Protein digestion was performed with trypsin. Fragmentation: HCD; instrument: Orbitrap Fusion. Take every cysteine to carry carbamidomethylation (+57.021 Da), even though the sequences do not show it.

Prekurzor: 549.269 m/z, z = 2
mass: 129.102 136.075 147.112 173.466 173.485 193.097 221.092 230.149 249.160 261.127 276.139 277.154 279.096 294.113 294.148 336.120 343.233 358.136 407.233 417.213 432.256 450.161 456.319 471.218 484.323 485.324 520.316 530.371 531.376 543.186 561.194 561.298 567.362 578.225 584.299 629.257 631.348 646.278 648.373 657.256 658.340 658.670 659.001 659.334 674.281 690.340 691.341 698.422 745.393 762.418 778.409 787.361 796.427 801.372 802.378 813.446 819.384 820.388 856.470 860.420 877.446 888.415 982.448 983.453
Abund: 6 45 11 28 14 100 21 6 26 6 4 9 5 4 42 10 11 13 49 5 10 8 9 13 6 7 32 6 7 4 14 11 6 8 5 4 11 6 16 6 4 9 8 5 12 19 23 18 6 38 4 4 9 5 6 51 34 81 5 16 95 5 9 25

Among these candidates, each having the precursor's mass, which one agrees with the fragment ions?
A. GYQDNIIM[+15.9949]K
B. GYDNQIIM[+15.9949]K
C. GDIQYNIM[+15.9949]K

Answer B: GYDNQIIM[+15.9949]K. Matched b and y ions stand at 7 for A, 11 for B and 3 for C.

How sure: secure
Ion assignments:
y1-H2O 129.102
immonium Y 136.075
y1 147.112
a2 193.097
b2 221.092
y2-CH4SO 230.149
int. IM[+15.9949] 261.127
y2-H2O 276.139
int. YD 279.096
y2 294.148
b3 336.120
y3-CH4SO 343.233
int. DNQ 358.136
y3 407.233
b4 450.161
y4-CH4SO 456.319
int. DNQI 471.218
y4 520.316
b5-NH3 561.194
b5 578.225
y5-NH3 631.348
y5 648.373
b6-NH3 674.281
y6-CH4SO 698.422
y6-NH3 745.393
y6 762.418
b7-NH3 787.361
y7-CH4SO 813.446
y7-NH3 860.420
y7 877.446